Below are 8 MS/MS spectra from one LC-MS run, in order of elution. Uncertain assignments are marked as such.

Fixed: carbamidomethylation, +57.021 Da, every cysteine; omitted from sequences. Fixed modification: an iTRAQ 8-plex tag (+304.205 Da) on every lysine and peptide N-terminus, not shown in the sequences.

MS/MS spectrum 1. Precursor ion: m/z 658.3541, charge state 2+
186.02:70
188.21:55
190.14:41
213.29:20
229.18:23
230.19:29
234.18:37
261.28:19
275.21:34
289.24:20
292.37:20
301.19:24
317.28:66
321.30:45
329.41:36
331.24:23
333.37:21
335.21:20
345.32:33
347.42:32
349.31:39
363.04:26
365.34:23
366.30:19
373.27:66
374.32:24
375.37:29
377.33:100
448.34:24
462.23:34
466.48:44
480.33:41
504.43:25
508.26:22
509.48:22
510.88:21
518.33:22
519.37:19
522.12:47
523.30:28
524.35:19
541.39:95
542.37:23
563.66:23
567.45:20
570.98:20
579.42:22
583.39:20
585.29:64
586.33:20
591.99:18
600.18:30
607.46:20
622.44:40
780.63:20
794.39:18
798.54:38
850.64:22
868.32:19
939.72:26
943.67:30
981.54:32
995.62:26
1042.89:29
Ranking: no confident match

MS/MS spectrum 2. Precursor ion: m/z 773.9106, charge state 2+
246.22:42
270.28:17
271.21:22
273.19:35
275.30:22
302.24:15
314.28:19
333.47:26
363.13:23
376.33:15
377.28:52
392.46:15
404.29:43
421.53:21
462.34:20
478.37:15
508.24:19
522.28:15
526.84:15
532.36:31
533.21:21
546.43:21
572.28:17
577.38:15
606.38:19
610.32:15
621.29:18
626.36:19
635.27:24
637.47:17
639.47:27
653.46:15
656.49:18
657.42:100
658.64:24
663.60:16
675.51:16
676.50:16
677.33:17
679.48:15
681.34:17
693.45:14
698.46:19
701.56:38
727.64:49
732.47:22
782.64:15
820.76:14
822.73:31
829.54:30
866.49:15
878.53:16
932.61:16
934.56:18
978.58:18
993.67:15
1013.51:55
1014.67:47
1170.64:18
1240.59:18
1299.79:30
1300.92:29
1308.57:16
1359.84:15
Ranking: no confident match

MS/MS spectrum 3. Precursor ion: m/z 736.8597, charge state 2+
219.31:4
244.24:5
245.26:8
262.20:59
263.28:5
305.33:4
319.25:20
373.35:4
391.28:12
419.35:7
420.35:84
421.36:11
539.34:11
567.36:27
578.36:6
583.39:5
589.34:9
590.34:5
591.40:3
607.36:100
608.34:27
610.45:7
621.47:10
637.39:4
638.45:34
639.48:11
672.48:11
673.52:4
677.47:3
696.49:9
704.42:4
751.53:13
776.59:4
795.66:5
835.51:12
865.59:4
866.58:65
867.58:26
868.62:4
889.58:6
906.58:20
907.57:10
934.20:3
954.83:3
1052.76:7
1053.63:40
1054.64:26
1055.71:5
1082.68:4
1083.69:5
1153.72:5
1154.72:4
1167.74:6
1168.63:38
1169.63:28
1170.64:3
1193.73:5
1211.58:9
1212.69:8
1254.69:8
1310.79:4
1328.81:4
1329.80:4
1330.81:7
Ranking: {"DFALDSEESR": 0.99}
Mass error: -3.3 ppm
Assignments: {"y2": 262.20, "y3": 391.28, "y5": 607.36, "y7": 835.51, "y8": 906.58, "y9": 1053.63, "b1": 420.35, "b2": 567.36, "b3": 638.45, "b4": 751.53, "b5": 866.58, "b7": 1082.68, "b8": 1211.58, "y2-H2O": 244.24, "y2-NH3": 245.26, "y3-H2O": 373.35, "y5-H2O": 589.34, "y6-H2O": 704.42, "y8-NH3": 889.58, "b8-H2O": 1193.73, "a2": 539.34, "a3": 610.45, "b1 13C": 421.36, "y5 13C": 608.34, "b3 13C": 639.48, "b5 13C": 867.58, "y8 13C": 907.57, "y9 13C": 1054.64, "b8 13C": 1212.69}

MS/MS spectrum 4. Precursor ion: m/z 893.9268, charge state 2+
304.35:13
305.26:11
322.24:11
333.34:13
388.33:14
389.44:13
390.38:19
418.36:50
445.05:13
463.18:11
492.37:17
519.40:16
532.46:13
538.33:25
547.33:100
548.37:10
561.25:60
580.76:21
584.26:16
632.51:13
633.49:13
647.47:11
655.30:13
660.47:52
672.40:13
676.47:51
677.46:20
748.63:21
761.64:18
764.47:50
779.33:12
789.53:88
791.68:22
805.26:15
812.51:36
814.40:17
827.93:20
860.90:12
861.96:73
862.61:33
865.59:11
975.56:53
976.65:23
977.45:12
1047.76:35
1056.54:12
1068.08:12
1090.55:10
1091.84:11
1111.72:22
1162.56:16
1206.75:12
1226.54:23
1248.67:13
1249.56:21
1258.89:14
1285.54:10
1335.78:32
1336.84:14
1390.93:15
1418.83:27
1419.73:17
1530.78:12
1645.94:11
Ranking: {"M(ox)SGTDLADDVEASR": 0.99}
Mass error: +1.8 ppm
Assignments: {"y3": 333.34, "y5": 561.25, "y6": 676.47, "y7": 791.68, "y8": 862.61, "y9": 975.56, "y10": 1090.55, "y12": 1248.67, "y13": 1335.78, "b5": 812.51, "b8": 1111.72, "b9": 1226.54, "y6 13C": 677.46, "y9 13C": 976.65, "y13 13C": 1336.84}

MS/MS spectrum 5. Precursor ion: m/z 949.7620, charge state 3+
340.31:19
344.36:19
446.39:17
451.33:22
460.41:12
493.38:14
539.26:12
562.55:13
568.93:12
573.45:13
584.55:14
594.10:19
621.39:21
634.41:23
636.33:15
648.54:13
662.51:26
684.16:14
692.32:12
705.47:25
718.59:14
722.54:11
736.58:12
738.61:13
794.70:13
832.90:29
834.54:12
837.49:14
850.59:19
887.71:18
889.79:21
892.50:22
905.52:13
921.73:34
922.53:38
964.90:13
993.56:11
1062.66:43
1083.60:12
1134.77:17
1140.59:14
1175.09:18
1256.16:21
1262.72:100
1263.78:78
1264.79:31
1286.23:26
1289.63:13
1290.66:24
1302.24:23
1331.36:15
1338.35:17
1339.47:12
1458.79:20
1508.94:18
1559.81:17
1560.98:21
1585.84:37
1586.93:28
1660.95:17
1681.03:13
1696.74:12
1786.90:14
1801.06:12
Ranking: not identified

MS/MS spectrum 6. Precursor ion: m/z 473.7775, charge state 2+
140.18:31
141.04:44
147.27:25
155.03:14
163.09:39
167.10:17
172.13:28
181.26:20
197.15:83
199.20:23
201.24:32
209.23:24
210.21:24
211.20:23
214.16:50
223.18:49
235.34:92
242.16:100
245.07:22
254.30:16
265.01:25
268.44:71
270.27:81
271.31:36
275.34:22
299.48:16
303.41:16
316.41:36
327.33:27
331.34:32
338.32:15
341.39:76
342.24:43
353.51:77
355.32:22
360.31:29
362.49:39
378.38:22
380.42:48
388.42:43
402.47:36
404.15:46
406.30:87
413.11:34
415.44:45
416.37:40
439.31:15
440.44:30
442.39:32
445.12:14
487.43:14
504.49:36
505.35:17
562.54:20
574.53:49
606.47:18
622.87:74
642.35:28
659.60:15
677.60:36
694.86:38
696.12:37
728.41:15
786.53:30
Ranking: none found

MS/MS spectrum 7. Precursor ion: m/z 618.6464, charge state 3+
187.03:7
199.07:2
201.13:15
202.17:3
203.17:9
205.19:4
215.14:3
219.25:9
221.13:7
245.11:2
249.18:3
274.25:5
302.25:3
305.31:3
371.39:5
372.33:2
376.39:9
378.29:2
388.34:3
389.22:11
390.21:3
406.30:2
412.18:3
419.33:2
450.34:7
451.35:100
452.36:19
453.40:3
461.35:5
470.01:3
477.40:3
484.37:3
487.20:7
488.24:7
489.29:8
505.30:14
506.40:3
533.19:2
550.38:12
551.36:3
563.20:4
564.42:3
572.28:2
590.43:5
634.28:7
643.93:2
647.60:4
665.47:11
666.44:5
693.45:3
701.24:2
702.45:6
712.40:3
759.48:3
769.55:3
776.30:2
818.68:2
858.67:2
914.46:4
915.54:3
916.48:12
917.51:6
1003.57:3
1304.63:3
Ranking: no peptide assigned

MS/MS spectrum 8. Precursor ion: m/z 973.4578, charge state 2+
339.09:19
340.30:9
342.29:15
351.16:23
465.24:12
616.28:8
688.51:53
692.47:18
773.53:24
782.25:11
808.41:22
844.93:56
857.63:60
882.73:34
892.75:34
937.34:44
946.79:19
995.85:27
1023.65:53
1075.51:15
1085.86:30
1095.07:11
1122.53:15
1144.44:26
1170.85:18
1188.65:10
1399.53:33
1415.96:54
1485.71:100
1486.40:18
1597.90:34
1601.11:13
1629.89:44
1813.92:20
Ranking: unassigned

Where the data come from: Material from Rattus rattus was analysed. The sample was digested using trypsin. Spectra were recorded on LTQ Orbitrap Velos using CID fragmentation. MS2 resolution: low (0.5 m/z tolerance).